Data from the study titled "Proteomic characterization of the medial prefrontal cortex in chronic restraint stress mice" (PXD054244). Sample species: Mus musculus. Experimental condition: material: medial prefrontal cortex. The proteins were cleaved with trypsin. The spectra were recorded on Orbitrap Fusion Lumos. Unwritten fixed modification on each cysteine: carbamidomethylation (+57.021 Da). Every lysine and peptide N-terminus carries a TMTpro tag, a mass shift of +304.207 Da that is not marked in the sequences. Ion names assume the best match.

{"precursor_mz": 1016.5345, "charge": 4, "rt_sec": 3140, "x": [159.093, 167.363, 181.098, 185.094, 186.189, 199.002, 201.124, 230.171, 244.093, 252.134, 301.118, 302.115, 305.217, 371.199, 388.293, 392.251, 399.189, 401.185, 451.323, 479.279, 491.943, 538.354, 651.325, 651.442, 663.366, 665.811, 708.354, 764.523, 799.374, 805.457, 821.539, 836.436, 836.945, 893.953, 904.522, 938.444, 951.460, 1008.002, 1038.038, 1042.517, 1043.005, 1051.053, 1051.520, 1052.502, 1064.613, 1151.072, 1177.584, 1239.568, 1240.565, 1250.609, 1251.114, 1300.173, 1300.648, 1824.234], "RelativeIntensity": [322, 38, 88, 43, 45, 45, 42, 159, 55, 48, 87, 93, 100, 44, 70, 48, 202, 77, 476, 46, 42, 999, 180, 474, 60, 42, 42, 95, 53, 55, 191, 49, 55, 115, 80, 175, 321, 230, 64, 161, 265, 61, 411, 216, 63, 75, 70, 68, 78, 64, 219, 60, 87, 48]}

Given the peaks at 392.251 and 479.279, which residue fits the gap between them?
A gap of 87.028 fits serine (S), residue mass 87.032.

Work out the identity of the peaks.
451.323,y1
538.354,y2
651.442,y3
764.523,y4
821.539,y5
1064.613,y7
392.251,b1
479.279,b2
651.325,b4
708.354,b5
938.444,b7
1239.568,b9
836.436,b10++
893.953,b11++
951.460,b12++
1008.002,b13++
1051.520,b14++
1250.609,b18++
1042.517,b14-H2O++
1043.005,b14-NH3++
1177.584,b17-NH3++
185.094,int(SP)
201.124,int(LS)
244.093,int(DQ)
301.118,int(DQG)
302.115,int(WD)
399.189,int(PTAE)
401.185,int(VWD)
663.366,int(DKD)
159.093,immonium W
305.217,whole tag
836.945,b10++ iso1
1240.565,b9 iso1

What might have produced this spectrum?
SSGDGTEWDKDDLSPTAEVWDVDQGLISK, 90%

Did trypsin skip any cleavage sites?
1, located after K10.

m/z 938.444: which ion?
Ion: b7. m/z: 938.444. Corresponds to the first 7 residues (SSGDGTE), charge 1+.